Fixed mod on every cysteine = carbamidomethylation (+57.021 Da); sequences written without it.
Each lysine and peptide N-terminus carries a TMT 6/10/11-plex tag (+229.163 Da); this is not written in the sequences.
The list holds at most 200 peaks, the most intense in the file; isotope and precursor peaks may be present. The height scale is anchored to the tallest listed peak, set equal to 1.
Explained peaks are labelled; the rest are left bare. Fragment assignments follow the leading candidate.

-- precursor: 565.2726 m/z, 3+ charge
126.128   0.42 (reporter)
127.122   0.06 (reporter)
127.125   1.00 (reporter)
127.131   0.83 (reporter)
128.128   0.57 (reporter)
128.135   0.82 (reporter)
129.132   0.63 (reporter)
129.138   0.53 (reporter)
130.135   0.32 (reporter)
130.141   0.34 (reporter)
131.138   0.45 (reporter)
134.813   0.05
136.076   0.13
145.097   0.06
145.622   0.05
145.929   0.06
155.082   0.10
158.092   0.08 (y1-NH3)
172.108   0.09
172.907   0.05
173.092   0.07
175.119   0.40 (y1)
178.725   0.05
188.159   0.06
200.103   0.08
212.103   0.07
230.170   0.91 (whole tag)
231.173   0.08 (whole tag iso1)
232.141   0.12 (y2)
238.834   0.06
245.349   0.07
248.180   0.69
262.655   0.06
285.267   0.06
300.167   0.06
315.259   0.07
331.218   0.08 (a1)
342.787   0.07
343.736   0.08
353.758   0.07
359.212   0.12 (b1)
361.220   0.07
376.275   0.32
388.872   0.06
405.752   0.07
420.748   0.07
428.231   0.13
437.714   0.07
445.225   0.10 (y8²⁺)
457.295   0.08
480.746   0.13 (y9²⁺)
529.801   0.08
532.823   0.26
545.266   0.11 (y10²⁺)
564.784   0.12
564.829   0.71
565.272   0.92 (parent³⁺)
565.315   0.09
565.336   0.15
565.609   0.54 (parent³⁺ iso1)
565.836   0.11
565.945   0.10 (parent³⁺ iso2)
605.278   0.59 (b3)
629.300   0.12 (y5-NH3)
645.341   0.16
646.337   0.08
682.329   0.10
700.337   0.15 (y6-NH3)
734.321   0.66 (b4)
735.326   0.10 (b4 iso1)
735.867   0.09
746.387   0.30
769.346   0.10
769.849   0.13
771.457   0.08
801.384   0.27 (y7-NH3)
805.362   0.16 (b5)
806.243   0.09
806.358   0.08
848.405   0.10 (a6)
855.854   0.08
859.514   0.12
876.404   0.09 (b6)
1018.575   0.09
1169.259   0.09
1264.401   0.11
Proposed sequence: EMDEAATAEERGR
Confidence in the match: 0.99
Other contenders: none
Modified residues: only the fixed ones
Molecular formula: C64[13C]4H113N20[15N]O27S
Theoretical neutral mass: 1692.7940 Da
Precursor mass error: +1.2 ppm
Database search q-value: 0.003
Source protein: Eukaryotic translation initiation factor 4 gamma 1 (EIF4G1, Q04637)
Stretches of unproven order: M2-D3, T7-R11

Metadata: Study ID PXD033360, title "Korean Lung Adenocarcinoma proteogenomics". Sample source (organism): Homo sapiens. Recorded for this sample: material: lung tissue; clinical group: never-smoker lung adenocarcinoma without EGFR or ALK alteration; extract: tryptic peptides, high-pH reversed-phase fraction, global proteome; fraction: 16. The protease here was trypsin. The instrument was Q Exactive, and the fragmentation method was HCD.